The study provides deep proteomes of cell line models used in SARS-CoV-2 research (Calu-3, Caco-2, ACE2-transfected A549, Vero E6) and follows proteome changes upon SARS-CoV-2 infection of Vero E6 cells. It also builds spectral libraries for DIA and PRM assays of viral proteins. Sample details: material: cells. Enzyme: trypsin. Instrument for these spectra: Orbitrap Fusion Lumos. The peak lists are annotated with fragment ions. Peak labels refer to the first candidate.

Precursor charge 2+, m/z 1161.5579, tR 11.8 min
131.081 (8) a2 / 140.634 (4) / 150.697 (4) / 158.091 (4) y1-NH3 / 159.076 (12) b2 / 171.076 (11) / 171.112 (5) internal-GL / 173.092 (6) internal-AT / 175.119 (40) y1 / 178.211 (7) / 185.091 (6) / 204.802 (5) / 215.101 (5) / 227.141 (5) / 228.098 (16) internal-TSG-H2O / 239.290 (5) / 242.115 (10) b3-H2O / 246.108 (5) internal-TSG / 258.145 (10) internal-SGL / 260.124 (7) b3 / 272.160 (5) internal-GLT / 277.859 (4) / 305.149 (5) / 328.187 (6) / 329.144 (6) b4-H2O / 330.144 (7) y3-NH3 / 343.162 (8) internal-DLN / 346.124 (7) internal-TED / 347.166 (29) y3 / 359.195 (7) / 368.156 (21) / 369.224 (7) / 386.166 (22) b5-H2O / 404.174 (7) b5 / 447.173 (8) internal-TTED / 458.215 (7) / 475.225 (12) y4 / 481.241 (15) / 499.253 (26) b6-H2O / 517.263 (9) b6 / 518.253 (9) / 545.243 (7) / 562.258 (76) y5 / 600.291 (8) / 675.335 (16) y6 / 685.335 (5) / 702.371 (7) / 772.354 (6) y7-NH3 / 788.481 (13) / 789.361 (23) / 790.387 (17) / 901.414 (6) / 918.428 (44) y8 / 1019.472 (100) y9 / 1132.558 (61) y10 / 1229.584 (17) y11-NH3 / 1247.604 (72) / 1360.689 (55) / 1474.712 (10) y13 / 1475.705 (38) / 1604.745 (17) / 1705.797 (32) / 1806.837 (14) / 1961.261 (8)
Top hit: SATSGLTTEDLNLTENISQGDR
Match confidence: 99%
Mods: none
Monoisotopic mass: 2321.0983 Da
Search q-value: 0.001
Residues whose order the peaks leave open: S1-A2, S4-G5, T7-E9, D10-N12, E15-N16, G20-D21